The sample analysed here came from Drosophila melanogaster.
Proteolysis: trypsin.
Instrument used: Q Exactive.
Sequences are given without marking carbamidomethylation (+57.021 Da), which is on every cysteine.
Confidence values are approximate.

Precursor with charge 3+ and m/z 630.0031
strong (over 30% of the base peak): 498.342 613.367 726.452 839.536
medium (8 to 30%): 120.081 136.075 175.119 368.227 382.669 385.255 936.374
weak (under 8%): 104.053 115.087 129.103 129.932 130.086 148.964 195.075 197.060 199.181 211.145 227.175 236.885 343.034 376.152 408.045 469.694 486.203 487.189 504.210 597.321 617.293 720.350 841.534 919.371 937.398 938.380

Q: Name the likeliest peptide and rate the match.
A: {"QM[Oxidation]LDIM[Oxidation]DGLLLDLPLR": "99%"}

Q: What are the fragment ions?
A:
175.119 y1
385.255 y3
498.342 y4
613.367 y5
726.452 y6
839.536 y7
504.210 b4
617.293 b5
936.374 b8
368.227 y3-NH3
486.203 b4-H2O
487.189 b4-NH3
919.371 b8-NH3
199.181 internal-LL-CO
211.145 internal-LP
227.175 internal-LL
376.152 internal-M[Oxidation]LD
104.053 imm. M

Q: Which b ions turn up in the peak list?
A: b4, b5 and b8.

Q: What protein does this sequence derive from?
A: Male fertility factor kl3 (kl-3, A8Y5B7), residues 2428 to 2443.

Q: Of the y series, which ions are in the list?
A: y1, y3, y4, y5, y6 and y7.